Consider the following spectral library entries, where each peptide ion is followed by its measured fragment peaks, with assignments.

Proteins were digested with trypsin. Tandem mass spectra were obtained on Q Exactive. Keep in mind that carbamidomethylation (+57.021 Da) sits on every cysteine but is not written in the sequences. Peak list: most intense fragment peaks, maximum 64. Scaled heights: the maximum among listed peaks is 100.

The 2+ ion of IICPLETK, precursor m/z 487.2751
199.181 <100.0> "a2"
129.103 <76.0> "y1-H2O"
587.343 <70.8> "y5"
371.176 <64.1> "int ICP"
747.372 <48.9> "y6"
133.044 <45.9> "Imm-C(cam)"
248.161 <39.7> "y2"
340.188 <35.7> "int PLE"
359.193 <35.6> "y3-H2O"
211.145 <29.3> "int PL"
136.076 <26.3>
500.216 <24.7> "int CPLE"
183.150 <24.6> "int PL-CO"
377.204 <22.6> "y3"
843.421 <22.6>
175.120 <22.2>
696.349 <21.8>
730.350 <21.3> "y6-NH3"
147.113 <17.1> "y1"
227.176 <17.1> "b2"
490.288 <16.4> "y4"
120.081 <15.8>
258.091 <13.2> "int CP"
130.087 <13.0> "y1-NH3"
288.204 <12.6>
729.359 <11.7> "y6-H2O"
131.118 <11.7>
441.235 <9.5> "int PLET"
102.056 <9.1> "Imm-E"
274.122 <8.6> "int IC"
230.151 <8.2> "y2-H2O"
845.414 <7.6>
243.134 <7.2> "int LE"
317.176 <7.2>
459.186 <7.2>
601.264 <6.9>
565.310 <6.8>
860.458 <6.6> "y7"
956.514 <6.6>
173.129 <6.5>
353.164 <6.2>
110.072 <6.1>
569.328 <6.0> "y5-H2O"
241.064 <5.9>
259.123 <5.8>
213.069 <5.8>
472.224 <5.7>
115.087 <5.7>
271.176 <5.6>
158.093 <5.1>
116.017 <4.9>
341.186 <4.6>
246.091 <4.5>
167.082 <4.4>
482.205 <4.2>
139.087 <4.2>
257.096 <4.2>
231.098 <4.1> "int ET"
129.066 <4.0>
423.225 <4.0>
101.108 <3.9> "Imm-K"
173.092 <3.7>
231.150 <3.5>
203.119 <3.5>
Confidence in the match: high